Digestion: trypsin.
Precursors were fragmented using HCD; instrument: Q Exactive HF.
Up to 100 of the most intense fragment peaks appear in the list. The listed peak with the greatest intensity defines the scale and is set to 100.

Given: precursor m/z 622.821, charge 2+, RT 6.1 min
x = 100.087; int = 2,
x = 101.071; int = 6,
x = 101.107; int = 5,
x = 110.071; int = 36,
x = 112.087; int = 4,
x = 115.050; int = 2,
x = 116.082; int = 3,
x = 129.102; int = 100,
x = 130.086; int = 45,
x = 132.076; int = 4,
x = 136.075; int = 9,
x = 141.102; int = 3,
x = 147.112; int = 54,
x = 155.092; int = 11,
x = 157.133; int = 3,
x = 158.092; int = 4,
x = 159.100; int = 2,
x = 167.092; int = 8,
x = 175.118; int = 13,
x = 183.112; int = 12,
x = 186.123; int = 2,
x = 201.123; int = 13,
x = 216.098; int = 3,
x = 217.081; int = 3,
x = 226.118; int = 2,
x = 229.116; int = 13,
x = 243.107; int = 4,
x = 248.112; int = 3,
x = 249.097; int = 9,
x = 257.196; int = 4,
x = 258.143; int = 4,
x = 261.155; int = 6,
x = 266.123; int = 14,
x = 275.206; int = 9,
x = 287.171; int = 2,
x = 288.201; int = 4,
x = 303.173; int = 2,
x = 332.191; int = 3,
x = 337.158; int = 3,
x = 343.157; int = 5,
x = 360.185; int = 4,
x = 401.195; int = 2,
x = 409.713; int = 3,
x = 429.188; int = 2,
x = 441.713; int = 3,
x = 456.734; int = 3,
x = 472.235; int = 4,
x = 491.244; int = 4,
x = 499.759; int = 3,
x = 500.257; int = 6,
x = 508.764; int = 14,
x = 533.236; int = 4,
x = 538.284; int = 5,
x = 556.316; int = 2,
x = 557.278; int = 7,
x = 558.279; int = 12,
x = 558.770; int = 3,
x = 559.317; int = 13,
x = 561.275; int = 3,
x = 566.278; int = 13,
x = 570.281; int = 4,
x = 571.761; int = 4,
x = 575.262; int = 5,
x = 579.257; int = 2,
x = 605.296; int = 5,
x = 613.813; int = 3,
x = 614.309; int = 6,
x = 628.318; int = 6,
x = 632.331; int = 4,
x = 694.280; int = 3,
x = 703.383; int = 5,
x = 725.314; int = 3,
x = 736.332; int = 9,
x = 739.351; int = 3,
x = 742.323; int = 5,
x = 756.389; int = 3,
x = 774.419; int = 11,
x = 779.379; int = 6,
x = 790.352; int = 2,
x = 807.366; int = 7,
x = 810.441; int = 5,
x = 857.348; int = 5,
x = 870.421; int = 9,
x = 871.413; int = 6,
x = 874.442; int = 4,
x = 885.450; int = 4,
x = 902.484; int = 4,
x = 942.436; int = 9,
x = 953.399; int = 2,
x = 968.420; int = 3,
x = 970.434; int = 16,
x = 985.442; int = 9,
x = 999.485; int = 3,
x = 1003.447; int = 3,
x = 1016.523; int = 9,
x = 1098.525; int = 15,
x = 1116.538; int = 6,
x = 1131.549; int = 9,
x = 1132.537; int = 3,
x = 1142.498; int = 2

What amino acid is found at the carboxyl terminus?
K, lysine.

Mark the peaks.
y1+ +K = 147.112, y2+ +K = 275.206, y5+ +H[Carbamidomethyl]AY = 703.383, y6+ +A = 774.419, y7+ +Q = 902.484, y8+ +N = 1016.523, y8++ = 508.764, y9+ +D = 1131.549, y9++ = 566.278, b2+ +LD = 229.116, b3+ +N = 343.157, b6+ +QAH[Carbamidomethyl] = 736.332, b7+ +A = 807.366, b8+ +Y = 970.434, b9+ +K = 1098.525, y1-H2O+ = 129.102, y1-NH3+ = 130.086, y2-H2O+ = 257.196, y7-NH3+ = 885.450, y8-NH3+ = 999.485, y8-NH3++ = 500.257, y9-H2O++ = 557.278, b7-NH3+ = 790.352, b8-NH3+ = 953.399, a2+ = 201.123, a7+ = 779.379, a8+ = 942.436, p-H2O++ = 613.813, p-NH3++ = 614.309, internal-NQ = 243.107, internal-AH[Carbamidomethyl] = 266.123, internal-AH[Carbamidomethyl]A = 337.158, internal-H[Carbamidomethyl]AY = 429.188, Imm-Q = 101.071, Imm-K = 101.107, Imm-H = 110.071, Imm-Y = 136.075

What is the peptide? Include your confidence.
LDNQAH[Carbamidomethyl]AYKK [0.90]

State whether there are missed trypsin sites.
The sequence shows 1: after K9.

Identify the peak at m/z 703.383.
At m/z 703.383 the ion is y5+, which denotes the last 5 residues (HAYKK), charge 1+.